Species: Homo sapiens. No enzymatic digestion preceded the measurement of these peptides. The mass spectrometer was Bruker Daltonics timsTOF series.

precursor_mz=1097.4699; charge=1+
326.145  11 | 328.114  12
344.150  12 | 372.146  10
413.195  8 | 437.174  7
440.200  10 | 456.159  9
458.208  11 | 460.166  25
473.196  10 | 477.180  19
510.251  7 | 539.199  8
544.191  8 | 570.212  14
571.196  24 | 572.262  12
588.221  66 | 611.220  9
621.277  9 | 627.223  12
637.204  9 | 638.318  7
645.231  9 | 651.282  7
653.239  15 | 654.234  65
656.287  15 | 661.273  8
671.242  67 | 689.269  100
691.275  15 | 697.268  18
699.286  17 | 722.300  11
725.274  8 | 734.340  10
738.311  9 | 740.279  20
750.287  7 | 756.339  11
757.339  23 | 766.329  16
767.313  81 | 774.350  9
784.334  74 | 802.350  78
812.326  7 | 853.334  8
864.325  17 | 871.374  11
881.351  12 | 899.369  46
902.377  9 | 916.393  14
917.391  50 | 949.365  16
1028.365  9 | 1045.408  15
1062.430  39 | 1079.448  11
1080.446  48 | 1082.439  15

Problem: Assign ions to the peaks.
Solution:
ion	m/z
y4	510.251
b4	460.166
b5	588.221
b6	689.269
b7	802.350
b8	916.393
y5-NH3	621.277
y6-H2O	734.340
b5-H2O	570.212
b5-NH3	571.196
b7-H2O	784.334
b8-NH3	899.369
a6	661.273
a7	774.350
precursor-H2O	1079.448
precursor-NH3	1080.446
int. NQT-H2O	326.145
int. NQT	344.150
int. ENQ	372.146
int. TENQ	473.196

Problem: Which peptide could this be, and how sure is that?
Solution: DTENQTLNY, 99%

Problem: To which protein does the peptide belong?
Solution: Sickle tail protein homolog (KIAA1217, Q5T5P2), residues 1295 to 1303.

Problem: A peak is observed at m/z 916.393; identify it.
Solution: Ion b8 is the peak at m/z 916.393: the first 8 residues (DTENQTLN), charge 1+.

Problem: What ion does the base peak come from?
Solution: That's b6 at m/z 689.269, in other words the first 6 residues (DTENQT), charge 1+.

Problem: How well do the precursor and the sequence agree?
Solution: Taking 1097.4746 as the calculated m/z, the error equals -4.2 ppm.